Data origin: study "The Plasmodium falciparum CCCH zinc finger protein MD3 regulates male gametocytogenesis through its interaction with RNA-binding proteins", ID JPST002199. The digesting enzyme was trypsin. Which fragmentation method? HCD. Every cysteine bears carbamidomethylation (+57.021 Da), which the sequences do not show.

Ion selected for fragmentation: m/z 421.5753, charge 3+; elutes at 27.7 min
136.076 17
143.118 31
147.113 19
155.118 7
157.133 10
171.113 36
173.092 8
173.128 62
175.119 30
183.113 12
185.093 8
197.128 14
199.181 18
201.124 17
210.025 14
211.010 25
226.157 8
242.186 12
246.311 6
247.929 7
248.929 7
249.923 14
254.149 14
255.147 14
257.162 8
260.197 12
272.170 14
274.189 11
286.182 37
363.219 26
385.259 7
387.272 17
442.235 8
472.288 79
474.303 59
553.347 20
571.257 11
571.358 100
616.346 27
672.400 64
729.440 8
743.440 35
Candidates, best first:
  LKFDTSPSIVR [99%]
PTMs: none
Calculated monoisotopic mass: 1261.7030 Da
Mass error: +0.8 ppm
Intensity explained: 31%
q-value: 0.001
Stretches of unproven order: L1-K2, F3-S6
Annotation: 175.119 -> y1; 242.186 -> b2; 257.162 -> y2-NH3; 274.189 -> y2; 286.182 -> y5++; 387.272 -> y3; 474.303 -> y4; 553.347 -> y5-H2O; 571.358 -> y5